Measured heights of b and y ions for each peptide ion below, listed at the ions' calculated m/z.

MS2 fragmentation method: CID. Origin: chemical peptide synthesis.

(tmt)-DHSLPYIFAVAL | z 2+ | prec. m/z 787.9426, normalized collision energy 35
471.748 40 b6 2+
520.313 10 y5
528.290 90 b7 2+
601.824 170 b8 2+
637.343 709 b9 2+
682.372 130 b4
686.877 999 b10 2+
722.395 669 b11 2+
893.513 30 y8
942.488 20 b6
1055.572 60 b7
1202.641 20 b8
1273.678 10 b9

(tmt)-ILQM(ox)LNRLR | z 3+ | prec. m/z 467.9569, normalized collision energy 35
175.119 471 y1
222.656 46 y3 2+
279.677 69 y4 2+
288.203 195 y2
336.219 92 y5 2+
343.254 253 b1
409.737 69 y6 2+
444.304 92 y3
456.338 712 b2
473.766 218 y7 2+
530.308 218 y8 2+
557.834 517 b7 2+
558.347 574 y4
584.397 666 b3
614.376 999 b8 2+
671.431 57 y5
731.432 172 b4
844.516 23 b5

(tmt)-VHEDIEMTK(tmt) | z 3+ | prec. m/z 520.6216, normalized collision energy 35
477.323 999 y2
542.271 190 b7 2+
592.795 70 b8 2+
595.340 10 b3
608.364 250 y3
710.367 50 b4
737.406 130 y4
823.451 50 b5
850.491 10 y5
952.494 30 b6

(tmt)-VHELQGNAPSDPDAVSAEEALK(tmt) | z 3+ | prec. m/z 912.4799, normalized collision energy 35
329.239 20 b1
354.716 20 b4 2+
376.276 290 y1
409.745 10 y5 2+
418.745 20 b5 2+
447.256 20 b6 2+
466.298 40 b2
489.360 270 y2
504.277 120 b7 2+
538.313 10 y8 2+
539.796 250 b8 2+
560.397 220 y3
588.322 20 b9 2+
595.340 50 b3
631.838 20 b10 2+
679.872 290 y11 2+
689.440 999 y4
708.424 70 b4
737.385 20 y12 2+
737.878 30 b12 2+
795.391 210 b13 2+
818.482 230 y5
829.428 649 y14 2+
830.910 300 b14 2+
836.483 110 b5
864.946 60 y15 2+
880.444 839 b15 2+
889.519 150 y6
893.504 30 b6
923.960 60 b16 2+
950.479 260 y17 2+
959.479 130 b17 2+
976.551 569 y7
1007.547 90 b7
1014.508 40 y18 2+
1024.000 270 b18 2+
1071.050 10 y19 2+
1075.620 120 y8
1078.584 410 b8
1088.521 340 b19 2+
1124.040 519 b20 2+
1146.657 90 y9
1180.582 500 b21 2+
1204.101 10 y21 2+
1261.684 20 y10
1262.669 40 b10
1358.736 290 y11
1377.696 260 b11
1473.763 30 y12
1474.749 20 b12
1589.776 10 b13
1657.848 40 y14
1660.813 20 b14

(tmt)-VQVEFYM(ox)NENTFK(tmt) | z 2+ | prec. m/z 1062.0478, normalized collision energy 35
329.239 174 b1
376.276 348 y1
457.297 543 b2
523.344 391 y2
556.366 434 b3
624.392 261 y3
685.408 999 b4
719.847 22 y9 2+
738.435 586 y4
832.477 869 b5
833.903 239 y11 2+
867.477 195 y5
897.932 65 y12 2+
981.520 456 y6
995.540 695 b6
1128.556 304 y7
1142.575 174 b7
1256.618 87 b8
1291.619 282 y8
1385.661 326 b9
1438.687 456 y9
1499.704 109 b10
1567.730 348 y10
1600.751 109 b11
1666.798 217 y11
1747.820 195 b12
1794.857 152 y12

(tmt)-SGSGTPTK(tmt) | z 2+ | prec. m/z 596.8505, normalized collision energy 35
317.202 80 b1
374.224 60 b2
376.276 130 y1
461.256 100 b3
477.323 20 y2
518.277 130 b4
574.376 999 y3
619.325 230 b5
675.424 70 y4
732.445 110 y5
817.425 70 b7
819.477 60 y6
876.499 130 y7

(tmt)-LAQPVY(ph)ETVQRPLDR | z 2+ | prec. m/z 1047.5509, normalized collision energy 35
343.254 220 b1
414.291 300 b2
492.783 20 y8 2+
500.283 240 y4
542.350 819 b3
557.304 10 y9 2+
639.403 90 b4
656.384 60 y5
678.819 20 y10 2+
728.353 50 y11 2+
738.471 160 b5
776.880 80 y12 2+
784.442 110 y6
797.913 30 b11 2+
846.440 30 b12 2+
876.427 320 y14 2+
883.511 110 y7
902.982 60 b13 2+
960.495 999 b14 2+
981.501 290 b6
984.559 859 y8
1110.543 140 b7
1113.601 80 y9
1211.591 40 b8
1310.660 70 b9
1356.631 90 y10
1438.718 160 b10
1455.699 290 y11
1552.752 450 y12
1594.819 180 b11
1680.811 40 y13
1691.872 10 b12
1751.848 120 y14
1804.956 40 b13
1919.983 669 b14

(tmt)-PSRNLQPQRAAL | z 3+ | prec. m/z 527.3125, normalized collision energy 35
203.139 30 y2
285.682 150 b3 2+
328.198 130 y6 2+
342.703 150 b4 2+
392.227 10 y7 2+
399.245 100 b5 2+
414.255 80 b2
430.277 80 y4
448.769 20 y8 2+
463.274 889 b6 2+
505.791 70 y9 2+
558.336 30 y5
570.356 10 b3
575.830 120 b8 2+
583.841 10 y10 2+
627.357 40 y11 2+
653.881 20 b9 2+
655.389 999 y6
684.399 60 b4
689.399 20 b10 2+
724.918 40 b11 2+
783.447 80 y7
797.483 30 b5
896.531 70 y8
925.542 50 b6
1010.574 50 y9

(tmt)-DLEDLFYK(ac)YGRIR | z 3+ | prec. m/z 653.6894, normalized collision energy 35
332.698 20 y5 2+
345.197 50 b1
458.281 30 b2
499.283 40 y7 2+
501.326 30 y4
572.817 20 y8 2+
587.324 90 b3
629.359 999 y9 2+
648.340 10 b8 2+
686.872 60 y10 2+
702.351 519 b4
751.394 10 y11 2+
807.936 220 y12 2+
815.435 210 b5
834.494 20 y6
836.433 300 b11 2+
892.975 140 b12 2+
962.503 110 b6
997.558 10 y7
1125.567 50 b7
1458.735 10 b9

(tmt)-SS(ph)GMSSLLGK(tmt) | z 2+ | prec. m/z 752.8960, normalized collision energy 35
317.202 110 b1
373.752 10 y5 2+
376.276 280 y1
433.297 330 y2
482.789 20 y7 2+
484.201 140 b2
541.222 20 b3
546.381 290 y3
594.798 30 y9 2+
659.465 999 y4
672.263 410 b4
746.497 90 y5
833.529 300 y6
846.327 10 b6
959.411 20 b7
964.570 80 y7
1021.591 749 y8
1072.495 180 b8
1129.516 120 b9
1188.590 30 y9